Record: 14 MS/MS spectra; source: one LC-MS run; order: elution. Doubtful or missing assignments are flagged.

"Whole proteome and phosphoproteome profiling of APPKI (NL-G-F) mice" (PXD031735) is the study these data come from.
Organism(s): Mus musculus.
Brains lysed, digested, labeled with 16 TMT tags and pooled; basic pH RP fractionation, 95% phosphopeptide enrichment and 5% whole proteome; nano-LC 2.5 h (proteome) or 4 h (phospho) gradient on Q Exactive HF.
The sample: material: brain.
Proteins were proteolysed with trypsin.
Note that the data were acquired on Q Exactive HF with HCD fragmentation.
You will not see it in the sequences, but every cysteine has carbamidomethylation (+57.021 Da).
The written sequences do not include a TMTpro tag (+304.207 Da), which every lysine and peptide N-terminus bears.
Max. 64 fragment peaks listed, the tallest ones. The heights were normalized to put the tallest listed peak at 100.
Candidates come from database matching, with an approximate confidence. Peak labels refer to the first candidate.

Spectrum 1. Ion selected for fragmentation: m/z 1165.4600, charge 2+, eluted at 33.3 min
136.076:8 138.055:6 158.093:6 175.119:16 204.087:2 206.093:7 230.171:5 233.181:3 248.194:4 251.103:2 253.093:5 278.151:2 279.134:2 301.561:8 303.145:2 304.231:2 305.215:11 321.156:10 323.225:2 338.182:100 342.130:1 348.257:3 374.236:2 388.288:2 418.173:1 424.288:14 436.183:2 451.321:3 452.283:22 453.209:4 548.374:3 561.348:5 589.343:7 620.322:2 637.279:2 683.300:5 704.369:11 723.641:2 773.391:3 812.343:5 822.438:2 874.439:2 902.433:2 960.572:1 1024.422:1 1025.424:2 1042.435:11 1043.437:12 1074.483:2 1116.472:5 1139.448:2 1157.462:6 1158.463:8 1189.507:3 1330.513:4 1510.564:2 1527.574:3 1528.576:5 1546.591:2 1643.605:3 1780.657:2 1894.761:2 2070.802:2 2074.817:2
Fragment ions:
175.119: y1
338.182: y2
453.209: y3
683.300: y5
812.343: y6
1042.435: y8
1157.462: y9
452.283: b1
589.343: b2
704.369: b3
158.093: y1-NH3
321.156: y2-NH3
436.183: y3-NH3
1024.422: y8-H2O
1139.448: y9-H2O
1527.574: y13-H3PO4
773.391: b4-H3PO4
902.433: b5-H3PO4
1074.483: b7-H3PO4
1189.507: b8-H3PO4
424.288: a1
561.348: a2
253.093: int HD
136.076: Imm-Y
305.215: whole tag
1025.424: y8-H2O 13C
1043.437: y8 13C
1158.463: y9 13C
1528.576: y13-H3PO4 13C
Likeliest peptide: FHDS(ph)EGDDTEETEDYR isolated at M+1 (0.99)

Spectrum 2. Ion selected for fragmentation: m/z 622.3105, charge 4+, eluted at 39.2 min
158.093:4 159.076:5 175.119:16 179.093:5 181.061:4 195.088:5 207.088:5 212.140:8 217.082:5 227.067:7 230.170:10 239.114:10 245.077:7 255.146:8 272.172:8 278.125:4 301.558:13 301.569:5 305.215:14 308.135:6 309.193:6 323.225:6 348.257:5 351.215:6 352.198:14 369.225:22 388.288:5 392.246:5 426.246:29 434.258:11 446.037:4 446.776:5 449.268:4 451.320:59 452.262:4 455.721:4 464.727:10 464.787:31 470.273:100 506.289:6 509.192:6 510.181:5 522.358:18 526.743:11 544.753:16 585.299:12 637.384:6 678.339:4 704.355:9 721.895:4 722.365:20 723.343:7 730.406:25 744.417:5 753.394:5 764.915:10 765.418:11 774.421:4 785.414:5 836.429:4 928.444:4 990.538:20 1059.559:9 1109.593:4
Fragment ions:
175.119: y1
272.172: y2
369.225: y3
470.273: y4
585.299: y5
785.414: y7
1109.593: y11
730.406: y14²⁺
392.246: b1
449.268: b2
506.289: b3
722.365: b5
158.093: y1-NH3
255.146: y2-NH3
351.215: y3-H2O
352.198: y3-NH3
452.262: y4-H2O
721.895: y14-NH3²⁺
764.915: y15-H3PO4²⁺
704.355: b5-H2O
928.444: b7-H3PO4
464.727: b7-H3PO4²⁺
753.394: b13-H3PO4²⁺
217.082: int DT
239.114: int TH
305.215: whole tag
765.418: y15-H3PO4²⁺ 13C
Likeliest peptide: SGGDTHS(ph)PPRGLGPSIDTPPR isolated at M+1 (0.99)

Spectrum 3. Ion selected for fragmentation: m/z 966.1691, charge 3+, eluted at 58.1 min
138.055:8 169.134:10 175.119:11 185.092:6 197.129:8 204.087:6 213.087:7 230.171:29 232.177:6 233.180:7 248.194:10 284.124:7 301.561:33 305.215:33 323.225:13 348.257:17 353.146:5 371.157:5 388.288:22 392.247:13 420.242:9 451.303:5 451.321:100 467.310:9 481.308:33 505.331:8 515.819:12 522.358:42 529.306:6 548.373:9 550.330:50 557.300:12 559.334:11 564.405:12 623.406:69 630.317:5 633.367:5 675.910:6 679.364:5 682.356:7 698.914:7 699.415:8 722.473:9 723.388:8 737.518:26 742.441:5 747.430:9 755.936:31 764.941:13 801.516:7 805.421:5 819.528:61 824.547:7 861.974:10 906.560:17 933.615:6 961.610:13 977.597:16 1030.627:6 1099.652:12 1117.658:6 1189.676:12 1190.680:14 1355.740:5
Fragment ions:
451.321: y1
522.358: y2
623.406: y3
722.473: y4
819.528: y5
906.560: y6
977.597: y7
1189.676: y9
737.518: b1
824.547: b2
961.610: b3
481.308: b3²⁺
505.331: y2-NH3
801.516: y5-H2O
1030.627: b4-H3PO4
515.819: b4-H3PO4²⁺
1117.658: b5-H3PO4
559.334: b5-H3PO4²⁺
933.615: a3
169.134: int PV-CO
185.092: int SP
197.129: int PV
213.087: int PD
284.124: int PDA
371.157: int PDAS
305.215: whole tag
1190.680: y9 13C
Likeliest peptide: KSHS(ph)SPS(ph)LNPDASPVTAK isolated at M+1 (0.80); else KSHSS(ph)PS(ph)LNPDASPVTAK isolated at M+1 (0.15)
Positional isomers that this scan does not fully resolve.

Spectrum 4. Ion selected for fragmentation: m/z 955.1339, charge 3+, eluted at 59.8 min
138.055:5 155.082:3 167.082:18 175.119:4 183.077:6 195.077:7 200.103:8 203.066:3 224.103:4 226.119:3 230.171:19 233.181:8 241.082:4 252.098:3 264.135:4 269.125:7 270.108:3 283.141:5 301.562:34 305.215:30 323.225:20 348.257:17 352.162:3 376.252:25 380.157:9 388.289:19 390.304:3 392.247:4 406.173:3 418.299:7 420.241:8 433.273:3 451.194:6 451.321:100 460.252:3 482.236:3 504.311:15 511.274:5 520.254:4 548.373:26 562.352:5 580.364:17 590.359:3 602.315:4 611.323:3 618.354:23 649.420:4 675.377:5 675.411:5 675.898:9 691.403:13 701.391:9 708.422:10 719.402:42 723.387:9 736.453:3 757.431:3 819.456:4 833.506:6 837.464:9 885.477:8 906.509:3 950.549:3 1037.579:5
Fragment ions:
451.321: y1
580.364: y2
708.422: y3
837.464: y4
950.549: y5
1037.579: y6
376.252: b1
504.311: b2
618.354: b3
719.402: b4
562.352: y2-H2O
819.456: y4-H2O
701.391: b4-H2O
885.477: b6-H3PO4
348.257: a1
590.359: a3
691.403: a4
155.082: int PG
200.103: int QA
203.066: int DS
283.141: int PGQ
482.236: int PGQAQ
305.215: whole tag
Likeliest peptide: AQNTPS(ph)PGQAQADSSSLEQEK isolated at M+2 (0.75); else AQNTPSPGQAQADS(ph)SSLEQEK isolated at M+2 (0.10); else AQNTPSPGQAQADSS(ph)SLEQEK isolated at M+2 (0.10)
Positional isomers that this scan does not fully resolve.

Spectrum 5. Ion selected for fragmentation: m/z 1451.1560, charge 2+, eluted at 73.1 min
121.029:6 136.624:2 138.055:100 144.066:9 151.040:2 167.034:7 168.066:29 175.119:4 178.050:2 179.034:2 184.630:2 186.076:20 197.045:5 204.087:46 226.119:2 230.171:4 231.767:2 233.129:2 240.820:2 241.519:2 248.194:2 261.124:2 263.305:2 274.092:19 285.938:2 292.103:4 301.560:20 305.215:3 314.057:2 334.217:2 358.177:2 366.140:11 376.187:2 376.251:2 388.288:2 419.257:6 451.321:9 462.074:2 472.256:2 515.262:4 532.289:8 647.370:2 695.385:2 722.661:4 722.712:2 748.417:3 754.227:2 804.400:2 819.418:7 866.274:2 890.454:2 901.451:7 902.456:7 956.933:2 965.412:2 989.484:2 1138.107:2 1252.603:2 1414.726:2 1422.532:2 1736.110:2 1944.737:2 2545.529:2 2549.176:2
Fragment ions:
175.119: y1
532.289: y4
804.400: y7
901.451: y8
419.257: b1
647.370: b3
819.418: b5
890.454: b6
515.262: y4-NH3
305.215: whole tag
902.456: y8 13C
Likeliest peptide: NVEGDAPGSDLSTAVDS(ph)PGSQPPYR isolated at M+1 (0.40); else NVEGDAPGS(ph)DLSTAVDSPGSQPPYR isolated at M+1 (0.20); else NVEGDAPGSDLS(ph)TAVDSPGSQPPYR isolated at M+1 (0.15); else NVEGDAPGSDLST(ph)AVDSPGSQPPYR isolated at M+1 (0.10)
Positional isomers that this scan does not fully resolve.

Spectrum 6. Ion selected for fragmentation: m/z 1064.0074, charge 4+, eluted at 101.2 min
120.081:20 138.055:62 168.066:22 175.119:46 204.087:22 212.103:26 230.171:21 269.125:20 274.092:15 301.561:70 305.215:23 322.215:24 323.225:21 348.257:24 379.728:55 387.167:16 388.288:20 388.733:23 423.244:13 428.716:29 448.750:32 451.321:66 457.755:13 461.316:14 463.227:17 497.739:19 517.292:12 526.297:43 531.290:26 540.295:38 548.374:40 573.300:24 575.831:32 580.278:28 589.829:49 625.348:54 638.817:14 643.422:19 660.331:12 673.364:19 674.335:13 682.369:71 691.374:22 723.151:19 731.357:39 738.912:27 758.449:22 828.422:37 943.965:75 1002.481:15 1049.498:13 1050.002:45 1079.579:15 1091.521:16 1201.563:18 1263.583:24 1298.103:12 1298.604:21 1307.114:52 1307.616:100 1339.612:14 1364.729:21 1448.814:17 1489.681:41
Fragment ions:
175.119: y1
573.300: y5
660.331: y6
828.422: y8
1002.481: y10
1263.583: y13
1489.681: y15
943.965: y18²⁺
1050.002: y20²⁺
461.316: b1
428.716: b4²⁺
638.817: b8²⁺
674.335: b9²⁺
643.422: b3-H3PO4
322.215: b3-H3PO4²⁺
758.449: b4-H3PO4
379.728: b4-H3PO4²⁺
423.244: b5-H3PO4²⁺
463.227: b5-H2O²⁺
1079.579: b7-H3PO4
540.295: b7-H3PO4²⁺
580.278: b7-H2O²⁺
589.829: b8-H3PO4²⁺
625.348: b9-H3PO4²⁺
682.369: b10-H3PO4²⁺
738.912: b11-H3PO4²⁺
212.103: int PN
269.125: int PNG
120.081: Imm-F
305.215: whole tag
Likeliest peptide: RLS(ph)DSSFVANLPNGYM(ox)PDLQRPESSSSSPASPATER isolated at M+2 (0.95)

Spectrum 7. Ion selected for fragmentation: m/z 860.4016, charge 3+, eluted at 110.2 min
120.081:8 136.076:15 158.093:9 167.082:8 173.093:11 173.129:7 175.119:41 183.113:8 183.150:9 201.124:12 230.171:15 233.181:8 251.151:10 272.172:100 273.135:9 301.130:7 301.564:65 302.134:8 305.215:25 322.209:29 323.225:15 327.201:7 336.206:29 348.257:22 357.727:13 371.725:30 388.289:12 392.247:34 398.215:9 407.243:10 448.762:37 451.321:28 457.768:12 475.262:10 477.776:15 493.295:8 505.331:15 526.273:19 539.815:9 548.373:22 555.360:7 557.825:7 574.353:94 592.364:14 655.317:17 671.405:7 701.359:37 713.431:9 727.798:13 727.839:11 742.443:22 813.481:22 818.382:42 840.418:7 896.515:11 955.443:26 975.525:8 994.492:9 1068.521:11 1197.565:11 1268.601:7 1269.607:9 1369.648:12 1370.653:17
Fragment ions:
175.119: y1
272.172: y2
392.247: b1
505.331: b2
840.418: b5
158.093: y1-NH3
398.215: y4-H3PO4
526.273: y5-H3PO4
655.317: y6-H3PO4
818.382: y7-H3PO4
955.443: y8-H3PO4
1068.521: y9-H3PO4
1197.565: y10-H3PO4
1268.601: y11-H3PO4
1369.648: y12-H3PO4
574.353: b3-H3PO4
671.405: b4-H3PO4
742.443: b5-H3PO4
813.481: b6-H3PO4
994.492: b7-H2O
173.093: int AT
173.129: int TV-CO
183.113: int TV-H2O
201.124: int TV
251.151: int LH
273.135: int HY-CO
301.130: int HY
302.134: int TAE
136.076: Imm-Y
305.215: whole tag
1269.607: y11-H3PO4 13C
1370.653: y12-H3PO4 13C
Likeliest peptide: SLS(ph)PAATVTAELHYEQGS(ph)PR isolated at M+1 (0.99)

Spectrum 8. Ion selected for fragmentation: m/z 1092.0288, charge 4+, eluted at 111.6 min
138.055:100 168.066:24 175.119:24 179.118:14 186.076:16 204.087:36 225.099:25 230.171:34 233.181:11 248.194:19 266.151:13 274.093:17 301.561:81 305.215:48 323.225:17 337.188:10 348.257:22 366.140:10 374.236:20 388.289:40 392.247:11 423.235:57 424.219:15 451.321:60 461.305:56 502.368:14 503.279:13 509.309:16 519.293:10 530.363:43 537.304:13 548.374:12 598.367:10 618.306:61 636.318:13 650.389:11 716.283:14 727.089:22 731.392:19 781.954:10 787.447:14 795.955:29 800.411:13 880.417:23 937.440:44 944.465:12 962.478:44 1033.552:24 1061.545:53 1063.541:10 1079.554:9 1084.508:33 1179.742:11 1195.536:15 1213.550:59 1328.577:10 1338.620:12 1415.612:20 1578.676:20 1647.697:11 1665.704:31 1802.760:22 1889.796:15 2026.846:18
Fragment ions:
175.119: y1
423.235: y3
880.417: y8
937.440: y9
1084.508: y10
1213.550: y11
1328.577: y12
1415.612: y13
1578.676: y14
1665.704: y15
1802.760: y16
1889.796: y17
2026.846: y18
1338.620: y25²⁺
716.283: b3
1195.536: y11-H2O
1647.697: y15-H2O
503.279: b2-H3PO4
618.306: b3-H3PO4
731.392: b4-H3PO4
962.478: b7-H3PO4
1061.545: b8-H3PO4
795.955: b10-H3PO4²⁺
225.099: int HS
266.151: int PPA
337.188: int PPAA
424.219: int PPAAS
502.368: int PK-CO
530.363: int PK
537.304: int PPAASI
305.215: whole tag
Likeliest peptide: S(ph)EDLSSGVPKPPAASILHSHSYSDEFGPSGTDFTR isolated at M+1 (0.99)

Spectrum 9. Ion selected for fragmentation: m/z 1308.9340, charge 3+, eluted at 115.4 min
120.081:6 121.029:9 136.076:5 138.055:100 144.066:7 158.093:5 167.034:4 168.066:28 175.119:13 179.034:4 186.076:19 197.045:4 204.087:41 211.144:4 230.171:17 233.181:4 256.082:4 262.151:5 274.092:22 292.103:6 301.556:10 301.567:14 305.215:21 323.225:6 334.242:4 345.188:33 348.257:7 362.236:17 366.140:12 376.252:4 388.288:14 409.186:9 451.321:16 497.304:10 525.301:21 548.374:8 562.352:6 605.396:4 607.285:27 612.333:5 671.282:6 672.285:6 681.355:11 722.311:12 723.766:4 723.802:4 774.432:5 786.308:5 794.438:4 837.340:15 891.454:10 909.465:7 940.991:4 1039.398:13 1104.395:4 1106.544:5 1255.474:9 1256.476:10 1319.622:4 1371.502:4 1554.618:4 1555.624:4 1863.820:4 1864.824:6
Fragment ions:
175.119: y1
262.151: y2
409.186: y3
671.282: y5
786.308: y6
362.236: b1
525.301: b2
612.333: b3
158.093: y1-NH3
345.188: y3-CH4SO
607.285: y5-CH4SO
722.311: y6-CH4SO
837.340: y7-CH4SO
1039.398: y9-CH4SO
1255.474: y11-CH4SO
1554.618: y14-CH4SO
1863.820: y17-CH4SO
681.355: b4-H3PO4
794.438: b5-H3PO4
909.465: b6-H3PO4
334.242: a1
497.304: a2
120.081: Imm-F
136.076: Imm-Y
305.215: whole tag
672.285: y5 13C
1256.476: y11-CH4SO 13C
1555.624: y14-CH4SO 13C
1864.824: y17-CH4SO 13C
Likeliest peptide: GYSS(ph)LDQSPDEKPLVALDTDSDDDFDM(ox)SR isolated at M+2 (0.70); else GYSSLDQS(ph)PDEKPLVALDTDSDDDFDM(ox)SR isolated at M+2 (0.10)
Positional isomers that this scan does not fully resolve.

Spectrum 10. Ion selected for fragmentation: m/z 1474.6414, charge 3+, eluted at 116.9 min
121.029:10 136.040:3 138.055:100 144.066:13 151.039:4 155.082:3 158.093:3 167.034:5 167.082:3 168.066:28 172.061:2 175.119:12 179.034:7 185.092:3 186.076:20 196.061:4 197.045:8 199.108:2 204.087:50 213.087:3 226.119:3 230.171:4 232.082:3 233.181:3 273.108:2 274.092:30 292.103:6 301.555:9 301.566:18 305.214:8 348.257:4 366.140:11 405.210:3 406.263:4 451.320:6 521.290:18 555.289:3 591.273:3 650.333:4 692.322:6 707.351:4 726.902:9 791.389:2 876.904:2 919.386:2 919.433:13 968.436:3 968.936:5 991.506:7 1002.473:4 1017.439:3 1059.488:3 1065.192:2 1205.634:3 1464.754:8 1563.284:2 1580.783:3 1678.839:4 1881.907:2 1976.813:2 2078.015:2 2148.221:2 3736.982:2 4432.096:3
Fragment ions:
175.119: y1
405.210: y3
591.273: y5
692.322: y6
791.389: y7
991.506: y9
1205.634: y11
1464.754: y14
1678.839: y16
406.263: b1
521.290: b2
650.333: b3
707.351: b4
919.433: b6
876.904: b13²⁺
158.093: y1-NH3
1002.473: b7-H2O
968.436: b15-H3PO4²⁺
305.214: whole tag
968.936: b15-H3PO4²⁺ 13C
Likeliest peptide: TDEGPDTPSYNRDNS(ph)IS(ph)PESDVDTASTISLVTGETER isolated at M+2 (0.35); else TDEGPDT(ph)PSYNRDNSIS(ph)PESDVDTASTISLVTGETER isolated at M+2 (0.15); else TDEGPDTPSYNRDNS(ph)ISPES(ph)DVDTASTISLVTGETER isolated at M+2 (0.15); else TDEGPDTPSYNRDN(deam)S(ph)ISPES(ph)DVDTASTISLVTGETER isolated at M+1 (0.10)

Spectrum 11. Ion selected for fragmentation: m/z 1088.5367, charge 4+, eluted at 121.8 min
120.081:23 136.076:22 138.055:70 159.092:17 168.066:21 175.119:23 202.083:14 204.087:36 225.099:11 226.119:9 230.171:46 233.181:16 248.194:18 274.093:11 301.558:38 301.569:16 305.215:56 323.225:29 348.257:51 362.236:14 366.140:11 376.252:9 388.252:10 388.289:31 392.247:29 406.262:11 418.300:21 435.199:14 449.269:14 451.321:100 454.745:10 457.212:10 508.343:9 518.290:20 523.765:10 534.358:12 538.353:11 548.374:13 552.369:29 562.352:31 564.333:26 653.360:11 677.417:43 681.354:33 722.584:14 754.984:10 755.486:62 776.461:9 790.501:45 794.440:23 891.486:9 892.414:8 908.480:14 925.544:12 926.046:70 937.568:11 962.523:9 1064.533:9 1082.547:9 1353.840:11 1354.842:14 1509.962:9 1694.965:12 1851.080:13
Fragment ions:
451.321: y1
1509.962: y7
755.486: y7²⁺
1851.080: y10
926.046: y10²⁺
392.247: b1
449.269: b2
892.414: b5
518.290: b3-H3PO4
681.354: b4-H3PO4
794.440: b5-H3PO4
908.480: b6-H3PO4
1082.547: b8-H3PO4
136.076: Imm-Y
159.092: Imm-W
305.215: whole tag
Likeliest peptide: SGS(ph)YLNSSINSAWS(ph)EHSLDPEDIRDELKK isolated at M+1 (0.30); else SGS(ph)YLNSSINS(ph)AWSEHSLDPEDIRDELKK isolated at M+1 (0.30); else SGS(ph)YLNSSINSAWSEHS(ph)LDPEDIRDELKK isolated at M+1 (0.25)
Positional isomers that this scan does not fully resolve.

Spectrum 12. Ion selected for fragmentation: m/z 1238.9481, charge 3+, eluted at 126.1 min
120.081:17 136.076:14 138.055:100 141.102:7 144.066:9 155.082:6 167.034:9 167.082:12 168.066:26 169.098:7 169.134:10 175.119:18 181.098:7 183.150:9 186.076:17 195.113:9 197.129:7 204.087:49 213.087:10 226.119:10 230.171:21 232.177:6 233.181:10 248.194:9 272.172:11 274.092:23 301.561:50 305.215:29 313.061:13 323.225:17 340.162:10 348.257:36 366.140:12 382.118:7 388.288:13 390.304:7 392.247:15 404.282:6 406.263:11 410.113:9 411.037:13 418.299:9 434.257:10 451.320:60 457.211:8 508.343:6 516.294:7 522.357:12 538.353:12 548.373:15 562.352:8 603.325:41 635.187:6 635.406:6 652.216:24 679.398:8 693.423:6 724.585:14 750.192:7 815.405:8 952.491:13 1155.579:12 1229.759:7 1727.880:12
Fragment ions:
451.320: y1
508.343: y2
693.423: y5
392.247: b1
679.398: b4
952.491: b7
136.076: Imm-Y
305.215: whole tag
Likeliest peptide: STSVSGEIY(ph)TLEHNDGSQSDTAVGTVGAGGK isolated at M+2 (0.25); else STSVSGEIYTLEHNDGSQSDTAVGT(ph)VGAGGK isolated at M+2 (0.10); else STSVSGEIYT(ph)LEHNDGSQSDTAVGTVGAGGK isolated at M+2 (0.05)
Positional isomers that this scan does not fully resolve.

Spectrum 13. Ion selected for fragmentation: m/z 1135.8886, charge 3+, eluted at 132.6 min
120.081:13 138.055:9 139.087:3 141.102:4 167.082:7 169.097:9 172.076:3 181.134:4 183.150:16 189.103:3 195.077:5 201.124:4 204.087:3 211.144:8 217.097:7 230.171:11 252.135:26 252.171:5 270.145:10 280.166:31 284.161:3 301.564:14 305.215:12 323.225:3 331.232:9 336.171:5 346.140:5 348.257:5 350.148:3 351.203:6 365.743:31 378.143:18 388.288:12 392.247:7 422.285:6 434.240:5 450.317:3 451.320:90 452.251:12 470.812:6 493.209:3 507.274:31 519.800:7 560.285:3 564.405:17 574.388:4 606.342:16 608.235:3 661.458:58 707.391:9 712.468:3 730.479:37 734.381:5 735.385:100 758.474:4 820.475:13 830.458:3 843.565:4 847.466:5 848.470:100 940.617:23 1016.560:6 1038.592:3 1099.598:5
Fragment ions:
451.320: y1
564.405: y2
661.458: y3
331.232: y3²⁺
1038.592: y6
519.800: y6²⁺
392.247: b1
507.274: b2
606.342: b3
735.385: b4
848.470: b5
1016.560: b7
730.479: y4-H3PO4
365.743: y4-H3PO4²⁺
843.565: y5-H3PO4
422.285: y5-H3PO4²⁺
940.617: y6-H3PO4
470.812: y6-H3PO4²⁺
830.458: b5-H2O
1099.598: b8-H3PO4
707.391: a4
820.475: a5
141.102: int PA-CO
169.097: int PA
183.150: int IP-CO
201.124: int VT
211.144: int IP
378.143: int PLS(ph)
120.081: Imm-F
305.215: whole tag
Likeliest peptide: SDVEIPAT(ph)VTAFSFEDDSAPLS(ph)PLK isolated at M+1 (0.35); else SDVEIPATVTAFSFEDDS(ph)APLS(ph)PLK isolated at M+1 (0.25); else SDVEIPATVT(ph)AFSFEDDSAPLS(ph)PLK isolated at M+1 (0.20); else SDVEIPATVTAFS(ph)FEDDSAPLS(ph)PLK isolated at M+1 (0.15)
Positional isomers that this scan does not fully resolve.

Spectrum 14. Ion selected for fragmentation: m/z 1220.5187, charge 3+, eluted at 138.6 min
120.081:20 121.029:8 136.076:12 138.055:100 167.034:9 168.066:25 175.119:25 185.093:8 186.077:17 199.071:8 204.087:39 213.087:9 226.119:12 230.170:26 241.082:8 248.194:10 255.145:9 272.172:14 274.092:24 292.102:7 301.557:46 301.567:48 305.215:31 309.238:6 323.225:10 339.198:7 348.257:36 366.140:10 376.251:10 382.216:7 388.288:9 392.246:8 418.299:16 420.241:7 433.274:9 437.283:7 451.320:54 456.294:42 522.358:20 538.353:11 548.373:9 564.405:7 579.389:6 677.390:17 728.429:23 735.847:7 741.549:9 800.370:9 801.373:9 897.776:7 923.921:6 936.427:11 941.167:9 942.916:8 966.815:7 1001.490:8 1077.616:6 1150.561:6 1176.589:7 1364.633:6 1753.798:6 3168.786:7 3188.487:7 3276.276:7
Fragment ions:
175.119: y1
272.172: y2
456.294: y4
1001.490: y9
1364.633: y12
677.390: b3
339.198: b3²⁺
1176.589: b8
255.145: y2-NH3
120.081: Imm-F
136.076: Imm-Y
305.215: whole tag
Likeliest peptide: RTDSTHSSNESEY(ph)TFS(ph)SEFAETEDIAPR isolated at M+2 (0.15); else RTDSTHSSNES(ph)EYTFS(ph)SEFAETEDIAPR isolated at M+2 (0.15); else RTDSTHSSNES(ph)EY(ph)TFSSEFAETEDIAPR isolated at M+2 (0.10); else RTDSTHSSNESEYT(ph)FS(ph)SEFAETEDIAPR isolated at M+2 (0.10)
Positional isomers that this scan does not fully resolve.